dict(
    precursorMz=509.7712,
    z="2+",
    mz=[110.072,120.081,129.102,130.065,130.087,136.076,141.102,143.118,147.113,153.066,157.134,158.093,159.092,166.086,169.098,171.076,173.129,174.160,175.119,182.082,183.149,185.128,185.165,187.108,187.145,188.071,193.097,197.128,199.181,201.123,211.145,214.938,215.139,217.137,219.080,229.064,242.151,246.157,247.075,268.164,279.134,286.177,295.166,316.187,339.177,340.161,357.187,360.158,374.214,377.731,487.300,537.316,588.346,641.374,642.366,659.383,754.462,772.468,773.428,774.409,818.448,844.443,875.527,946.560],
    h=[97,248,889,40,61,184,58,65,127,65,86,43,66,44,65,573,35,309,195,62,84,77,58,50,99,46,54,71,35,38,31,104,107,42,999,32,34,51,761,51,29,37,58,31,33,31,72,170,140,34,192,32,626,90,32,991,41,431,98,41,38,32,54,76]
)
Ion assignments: 157.134 -> LA-CO internal; 158.093 -> y1-NH3; 175.119 -> y1; 185.128 -> LA internal; 187.145 -> TI-CO internal; 197.128 -> TI-H2O internal; 215.139 -> TI internal; 219.080 -> a2; 229.064 -> b2-H2O; 242.151 -> IQ internal; 246.157 -> y2; 247.075 -> b2; 268.164 -> LAT-H2O internal; 286.177 -> LAT internal; 357.187 -> y3-NH3; 360.158 -> b3; 374.214 -> y3; 377.731 -> y7-H2O++; 487.300 -> y4; 588.346 -> y5; 641.374 -> y6-H2O; 659.383 -> y6; 754.462 -> y7-H2O; 772.468 -> y7
Proposed peptide: DMLATIQAR
P(correct): 99%
Molecular formula: C42H75N13O14S; Matched intensity: 57%; Cleavages seen: 7 of 8; Protein's organism: Mus musculus; Measured neutral mass: 1017.528 Da; Order taken from the database: D1-M2

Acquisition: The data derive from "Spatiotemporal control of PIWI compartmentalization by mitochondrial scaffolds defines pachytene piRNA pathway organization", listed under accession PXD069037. The material is from Mus musculus. Sample conditions: material: testis; genotype: wild type; time: adult; extract: immunoprecipitate. Digestion protease: trypsin. Source instrument: Q Exactive. The software merged each recognised isotope cluster into one peak at charge 1.